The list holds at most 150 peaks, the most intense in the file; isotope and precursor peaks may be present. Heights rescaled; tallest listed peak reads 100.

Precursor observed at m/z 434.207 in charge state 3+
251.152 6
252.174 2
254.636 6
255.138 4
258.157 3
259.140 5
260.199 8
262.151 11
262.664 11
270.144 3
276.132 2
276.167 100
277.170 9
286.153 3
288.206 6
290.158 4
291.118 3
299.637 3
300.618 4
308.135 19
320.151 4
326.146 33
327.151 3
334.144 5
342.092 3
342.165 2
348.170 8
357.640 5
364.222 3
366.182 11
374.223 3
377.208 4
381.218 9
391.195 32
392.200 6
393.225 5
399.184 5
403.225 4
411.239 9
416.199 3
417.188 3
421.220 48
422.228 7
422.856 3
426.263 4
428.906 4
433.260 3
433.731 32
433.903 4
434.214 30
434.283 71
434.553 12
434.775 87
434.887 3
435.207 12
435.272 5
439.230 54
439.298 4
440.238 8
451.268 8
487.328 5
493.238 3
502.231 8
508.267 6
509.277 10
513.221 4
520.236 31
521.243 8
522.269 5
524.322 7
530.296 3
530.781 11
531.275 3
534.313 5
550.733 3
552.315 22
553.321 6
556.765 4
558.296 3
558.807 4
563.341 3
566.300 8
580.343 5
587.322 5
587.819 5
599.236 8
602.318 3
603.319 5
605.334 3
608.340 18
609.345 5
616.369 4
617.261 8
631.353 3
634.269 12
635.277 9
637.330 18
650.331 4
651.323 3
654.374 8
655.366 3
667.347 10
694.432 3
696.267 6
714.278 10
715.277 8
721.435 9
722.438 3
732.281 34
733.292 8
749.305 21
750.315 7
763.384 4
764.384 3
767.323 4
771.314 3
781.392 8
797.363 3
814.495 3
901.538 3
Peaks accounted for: 276.17 y(2); 391.20 y(3); 520.24 y(4); 749.31 y(6); 326.15 b(3); 439.23 b(4); 552.32 b(5); 667.35 b(6); 781.39 b(7); 258.16 y(2)-H2O; 259.14 y(2)-NH3; 502.23 y(4)-H2O; 617.26 y(5)-NH3; 732.28 y(6)-NH3; 308.14 b(3)-H2O; 421.22 b(4)-H2O; 763.38 b(7)-H2O; 524.32 a(5); 451.27 int HSLI; 277.17 y(2) isotope; 327.15 b(3) isotope; 392.20 y(3) isotope; 440.24 b(4) isotope; 521.24 y(4) isotope; 553.32 b(5) isotope; 750.32 y(6) isotope; 764.38 b(7)-H2O isotope
Call: THSLIN[Deamidated]NEDTR, probability 98%
Modifications: deamidation on N6
Chemical formula: C52H85N17O22
Intensity explained: 42%
Protein: PrkA protein (prkA, Q1D060)
Residues: 495-505
Taxon: Myxococcus xanthus
Neutral mass: 1299.599 Da
Order taken from the database: T1-S3, T10-R11

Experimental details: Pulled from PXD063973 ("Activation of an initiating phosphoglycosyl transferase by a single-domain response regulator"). Organism: Myxococcus xanthus DK 1622. Enzymatic digestion was performed using trypsin. Mass spectrometer: Orbitrap Exploris 480. Fragmentation method: HCD.